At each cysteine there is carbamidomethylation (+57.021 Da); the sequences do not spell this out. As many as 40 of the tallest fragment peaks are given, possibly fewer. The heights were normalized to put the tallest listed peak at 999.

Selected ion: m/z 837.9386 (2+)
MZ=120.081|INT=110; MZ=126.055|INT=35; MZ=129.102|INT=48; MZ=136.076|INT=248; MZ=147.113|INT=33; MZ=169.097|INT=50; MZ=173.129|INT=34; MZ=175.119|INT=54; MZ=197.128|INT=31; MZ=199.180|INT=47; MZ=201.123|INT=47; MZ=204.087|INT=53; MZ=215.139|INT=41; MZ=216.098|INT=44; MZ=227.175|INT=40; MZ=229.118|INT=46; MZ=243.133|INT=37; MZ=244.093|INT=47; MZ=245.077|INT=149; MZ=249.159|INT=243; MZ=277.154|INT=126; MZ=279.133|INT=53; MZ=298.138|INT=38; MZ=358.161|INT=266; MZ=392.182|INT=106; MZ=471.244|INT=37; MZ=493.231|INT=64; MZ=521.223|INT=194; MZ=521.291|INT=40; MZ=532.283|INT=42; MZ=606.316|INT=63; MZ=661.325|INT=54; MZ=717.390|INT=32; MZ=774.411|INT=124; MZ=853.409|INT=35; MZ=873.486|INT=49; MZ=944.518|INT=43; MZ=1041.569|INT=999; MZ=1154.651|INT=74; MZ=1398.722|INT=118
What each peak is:
175.119 y1 +R
532.283 y5
661.325 y6 +E
774.411 y7 +L
873.486 y8 +V
944.518 y9 +A
1041.569 y10 +P
521.291 y10 2+
1154.651 y11 +L
1398.722 y13 +DE
277.154 b2 +YI
392.182 b3 +D
521.223 b4 +E
249.159 a2
493.231 a4
169.097 int(PA)
201.123 int(ID-CO)
215.139 int(EL-CO)
229.118 int(ID)
243.133 int(EL)
245.077 int(DE)
358.161 int(IDE)
471.244 int(IDEL)
136.076 Y immonium
Peptide matches: {"YIDELPAVLEQTAGR": 0.99}
Mods: none; Chemical formula: C74H119N19O25; Precursor error: +0.1 ppm; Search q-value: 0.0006; Taxon: Giardia intestinalis; Cleavage: one end was not made by the enzyme

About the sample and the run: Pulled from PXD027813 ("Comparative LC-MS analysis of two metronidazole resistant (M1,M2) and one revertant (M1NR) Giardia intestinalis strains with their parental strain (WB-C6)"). Organism(s): Giardia lamblia ATCC 50803. Conditions of this sample: material: trophozoite cells; medium: TYI-S-33; strain: WB-C6; genotype: parental, metronidazole sensitive. Enzymatic digestion was performed using trypsin. The peptide ions were fragmented by HCD; the mass spectrometer was Q Exactive Plus.